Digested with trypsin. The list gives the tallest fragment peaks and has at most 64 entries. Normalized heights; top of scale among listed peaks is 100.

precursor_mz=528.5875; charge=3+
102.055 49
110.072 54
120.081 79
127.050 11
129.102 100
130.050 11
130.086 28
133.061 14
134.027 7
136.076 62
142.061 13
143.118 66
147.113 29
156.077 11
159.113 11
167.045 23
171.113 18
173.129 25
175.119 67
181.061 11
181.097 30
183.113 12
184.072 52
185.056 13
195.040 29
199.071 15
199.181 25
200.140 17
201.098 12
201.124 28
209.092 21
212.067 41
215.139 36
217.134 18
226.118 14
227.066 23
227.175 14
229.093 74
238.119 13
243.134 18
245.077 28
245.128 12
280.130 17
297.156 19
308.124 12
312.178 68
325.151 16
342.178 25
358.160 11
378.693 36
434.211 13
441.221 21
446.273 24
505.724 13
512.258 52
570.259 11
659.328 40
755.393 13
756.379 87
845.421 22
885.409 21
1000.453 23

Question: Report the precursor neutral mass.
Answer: A neutral mass of 1582.741 Da follows from (m/z − 1.00728) × 3.

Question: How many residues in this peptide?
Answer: Its length is 13 residues.

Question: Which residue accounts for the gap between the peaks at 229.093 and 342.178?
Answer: The step is 113.085; leucine or isoleucine (L/I) has residue mass 113.084 and matches it.

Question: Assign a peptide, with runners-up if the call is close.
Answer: NNLLEDEPFAQ[+0.9840]HR (99%)

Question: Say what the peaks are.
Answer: 756.379 is y6, 120.081 is Imm-F, 229.093 is b2, 312.178 is y2, 175.119 is y1, 110.072 is Imm-H, 512.258 is y4, 102.055 is Imm-E, 212.067 is b2-NH3, 659.328 is y5, 378.693 is y6^2, 215.139 is LE-CO internal, 245.077 is ED internal, 199.181 is LL-CO internal, 342.178 is b3, 227.066 is ED-H2O internal, 1000.453 is y8, 441.221 is y3, 217.134 is PF-CO internal, 243.134 is LE internal, 325.151 is b3-NH3, 227.175 is LL internal, 434.211 is y7-H2O^2, 201.098 is a2, 245.128 is PF internal, 358.160 is LED internal

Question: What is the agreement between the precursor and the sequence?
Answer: Theoretical m/z 528.5865; mass error +1.9 ppm.

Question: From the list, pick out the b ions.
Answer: b2 and b3.

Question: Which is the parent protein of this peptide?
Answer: Prostatic glandular kallikrein-6 (Klk6, P36374), residues 78 to 90 (shared; other genes: 3).